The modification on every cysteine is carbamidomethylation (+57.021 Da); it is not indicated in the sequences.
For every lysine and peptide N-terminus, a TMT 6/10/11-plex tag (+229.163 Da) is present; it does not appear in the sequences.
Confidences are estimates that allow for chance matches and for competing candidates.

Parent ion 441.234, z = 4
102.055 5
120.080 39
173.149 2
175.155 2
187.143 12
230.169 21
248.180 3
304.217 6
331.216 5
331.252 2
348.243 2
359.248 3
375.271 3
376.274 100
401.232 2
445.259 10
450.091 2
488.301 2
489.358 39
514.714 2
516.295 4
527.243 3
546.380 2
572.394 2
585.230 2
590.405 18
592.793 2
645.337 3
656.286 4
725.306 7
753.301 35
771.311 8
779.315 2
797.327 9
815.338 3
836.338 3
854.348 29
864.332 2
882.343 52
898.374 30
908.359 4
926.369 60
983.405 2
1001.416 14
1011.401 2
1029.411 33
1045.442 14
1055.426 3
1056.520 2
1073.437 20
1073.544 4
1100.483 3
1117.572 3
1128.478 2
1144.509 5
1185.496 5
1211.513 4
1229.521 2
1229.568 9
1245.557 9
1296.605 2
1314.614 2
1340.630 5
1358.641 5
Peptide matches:
  TNAENEFVTIK plus a calcium ion in place of two protons (+37.947 Da), site not determined	probable, 90%
Organism: Homo sapiens
Measured neutral mass: 1760.907 Da
Annotated peaks: 102.055: immonium E, 120.080: immonium F, 230.169: intact tag, 331.216: b1, 359.248: y1-NH3, 376.274: y1, 445.259: b2, 488.301: a3, 489.358: y2, 516.295: b3, 572.394: y3-H2O, 590.405: y3, 645.337: b4, 898.374: a6, 908.359: b6-H2O, 926.369: b6, 1045.442: a7, 1055.426: b7-H2O, 1073.437: b7, 1117.572: y7

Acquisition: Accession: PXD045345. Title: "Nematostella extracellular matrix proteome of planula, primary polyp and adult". Taxonomy: Nematostella vectensis. Sample conditions: material: decellularized mesoglea (extracellular matrix). Peptides were produced with trypsin as the protease. Tandem mass spectra were obtained on Q Exactive.